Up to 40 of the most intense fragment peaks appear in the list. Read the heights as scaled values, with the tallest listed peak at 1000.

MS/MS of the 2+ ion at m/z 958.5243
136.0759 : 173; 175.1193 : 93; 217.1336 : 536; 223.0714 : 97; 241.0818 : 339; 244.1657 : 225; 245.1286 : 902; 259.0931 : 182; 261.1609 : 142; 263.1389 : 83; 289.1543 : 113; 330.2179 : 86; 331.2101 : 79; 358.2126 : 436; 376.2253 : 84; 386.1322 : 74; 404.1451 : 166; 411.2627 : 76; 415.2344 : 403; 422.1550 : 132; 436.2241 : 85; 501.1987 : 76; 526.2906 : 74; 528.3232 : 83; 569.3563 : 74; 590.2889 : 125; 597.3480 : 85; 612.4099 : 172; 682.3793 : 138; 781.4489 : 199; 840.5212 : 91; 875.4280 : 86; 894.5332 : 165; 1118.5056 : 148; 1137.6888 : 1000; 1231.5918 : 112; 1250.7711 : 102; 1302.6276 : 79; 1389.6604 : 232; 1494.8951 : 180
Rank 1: (ac)-ESYPFLPTVIDGVVLPK 35%; or none of these 65%
Neutral mass: 1915.034 Da
Peak annotations:
| m/z | ion |
|---|---|
| 244.1657 | y2 +PK |
| 612.4099 | y6 |
| 840.5212 | y8 +ID |
| 1137.6888 | y11 +PTV |
| 1250.7711 | y12 +L |
| 1494.8951 | y14 +PF |
| 259.0931 | b2 +(ac)-ES |
| 422.1550 | b3 +Y |
| 241.0818 | b2-18 |
| 404.1451 | b3-18 |
| 501.1987 | b4-18 |
| 358.2126 | int. PFL |
| 411.2627 | int. LPTV |
| 526.2906 | int. PTVID |
| 136.0759 | Imm-Y |

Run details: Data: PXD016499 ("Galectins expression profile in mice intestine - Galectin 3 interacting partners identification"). Sample organism: Mus musculus. The study asks whether glycolipid- and galectin-driven (GL-Lect) endocytosis operates in mouse intestinal enterocytes. Galectins in jejunum enterocyte lysates were enriched with lactose beads and identified by MS. His-tagged galectin-3 bound to jejunum (versus PBS alone) was pulled down with Ni-NTA to identify its binding partners. Recorded for this sample: strain: C57BL/6; material: jejunum enterocytes. The sample was digested using trypsin. Fragmentation mode: HCD.